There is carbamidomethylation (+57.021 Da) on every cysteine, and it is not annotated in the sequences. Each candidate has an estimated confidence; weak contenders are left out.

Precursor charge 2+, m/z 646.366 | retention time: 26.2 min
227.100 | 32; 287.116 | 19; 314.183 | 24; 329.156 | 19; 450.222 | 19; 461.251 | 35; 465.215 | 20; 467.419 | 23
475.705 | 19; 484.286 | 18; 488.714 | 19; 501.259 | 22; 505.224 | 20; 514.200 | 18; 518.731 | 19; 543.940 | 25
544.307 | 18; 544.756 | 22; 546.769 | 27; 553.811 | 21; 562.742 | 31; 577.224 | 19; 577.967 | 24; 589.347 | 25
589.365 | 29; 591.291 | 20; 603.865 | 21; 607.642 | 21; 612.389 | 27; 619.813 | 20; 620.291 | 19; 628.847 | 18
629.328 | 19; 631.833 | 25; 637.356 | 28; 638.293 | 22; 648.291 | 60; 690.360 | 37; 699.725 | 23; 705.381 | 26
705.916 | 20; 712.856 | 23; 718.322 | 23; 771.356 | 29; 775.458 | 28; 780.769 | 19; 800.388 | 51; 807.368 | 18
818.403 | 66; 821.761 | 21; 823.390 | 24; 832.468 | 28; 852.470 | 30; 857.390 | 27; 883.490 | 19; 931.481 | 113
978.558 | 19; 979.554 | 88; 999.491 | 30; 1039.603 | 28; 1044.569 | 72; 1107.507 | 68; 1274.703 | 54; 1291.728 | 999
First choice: KGQFIEDLITK [99%]
Calculated mass: 1290.7184 Da; Backbone bonds with an ion: 7 of 10; Species: Mus musculus; Order not shown by the fragments: K1-G2, I5-E6, T10-K11
Identified fragments: b3 314.183 | b4 461.251 | y9²⁺ 553.811 | y5 589.347 | parent-H2O²⁺ 637.356 | b7-H2O 800.388 | b7 818.403 | b8 931.481 | y8 978.558 | b9 1044.569 | parent 1291.728

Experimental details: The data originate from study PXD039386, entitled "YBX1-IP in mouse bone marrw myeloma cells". The sample comes from Mus musculus. Experimental condition: material: bone marrow myeloma cells; treatment: immunoprecipitation with anti-YBX1 antibody; extract: YBX1 immunoprecipitate, in-gel trypsin digest. Enzymatic digestion was performed using trypsin. Mass spectrometer Q Exactive HF, fragmentation CID.